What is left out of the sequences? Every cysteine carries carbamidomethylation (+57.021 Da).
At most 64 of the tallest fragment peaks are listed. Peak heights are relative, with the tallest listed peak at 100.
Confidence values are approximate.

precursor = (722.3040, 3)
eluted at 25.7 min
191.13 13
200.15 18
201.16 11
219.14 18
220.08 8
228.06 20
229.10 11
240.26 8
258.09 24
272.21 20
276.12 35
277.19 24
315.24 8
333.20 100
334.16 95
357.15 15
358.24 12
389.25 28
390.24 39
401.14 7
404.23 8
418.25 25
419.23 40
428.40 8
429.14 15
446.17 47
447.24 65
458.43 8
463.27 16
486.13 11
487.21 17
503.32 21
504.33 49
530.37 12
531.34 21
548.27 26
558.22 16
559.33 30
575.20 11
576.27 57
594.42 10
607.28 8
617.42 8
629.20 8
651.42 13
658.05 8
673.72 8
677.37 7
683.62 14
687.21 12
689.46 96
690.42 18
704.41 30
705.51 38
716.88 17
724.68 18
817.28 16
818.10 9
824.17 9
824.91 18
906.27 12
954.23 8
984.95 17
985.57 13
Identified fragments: 272.21 y2 +PR; 401.14 y3 +E; 530.37 y4 +E; 629.20 y5 +V; 315.24 y5^2; 817.28 y7 +ST; 954.23 y8 +H; 906.27 y15^2; 984.95 y17^2 +GT; 689.46 y18^3 +P; 818.10 y7 13C
Best hit: VPGTYCGDNCSHSTVEEPR
Confidence in the match: highly likely, 90%
Next best: none found
Monoisotopic mass: 2163.8950 Da; Explained intensity: 15%; From protein: HMG box transcription factor BBX (Bbx, Q8VBW5); Residues: 832-850; Taxon: Mus musculus; Order not fixed by the main ion series: G3-T4, Y5-S11, S13-T14, P18-R19

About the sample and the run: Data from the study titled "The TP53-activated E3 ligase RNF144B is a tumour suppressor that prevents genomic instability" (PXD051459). The sample was sourced from Mus musculus. The sample was digested using trypsin. Tandem mass spectra were obtained on Orbitrap Eclipse by means of HCD fragmentation. Fragments were measured at unit resolution, so match them within 0.5 m/z.